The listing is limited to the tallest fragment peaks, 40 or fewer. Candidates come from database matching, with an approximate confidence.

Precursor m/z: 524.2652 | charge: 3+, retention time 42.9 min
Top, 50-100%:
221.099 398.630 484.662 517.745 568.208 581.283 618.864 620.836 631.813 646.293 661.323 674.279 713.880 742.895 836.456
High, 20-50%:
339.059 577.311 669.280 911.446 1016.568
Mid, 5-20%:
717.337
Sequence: SGWSHLLEHMVFK
How sure: probable
Formula: C73H107N19O18S
Share of listed intensity explained: 16%
Source protein: Zinc protease (CCNA_03509, A0A0H3CBS2)
Taxon: Caulobacter vibrioides
Precursor neutral mass: 1569.774 Da
Identified fragments: 620.836 [y10++]; 713.880 [y11++]; 577.311 [y9++]; 1016.568 [y8+]

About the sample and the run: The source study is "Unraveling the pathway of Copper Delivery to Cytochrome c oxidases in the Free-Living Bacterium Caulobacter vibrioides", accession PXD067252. Sample from Caulobacter vibrioides NA1000. Sample details: strain: NA1000; material: whole cells. Peptides were produced with trypsin as the protease. Analysis was carried out on timsTOF Pro.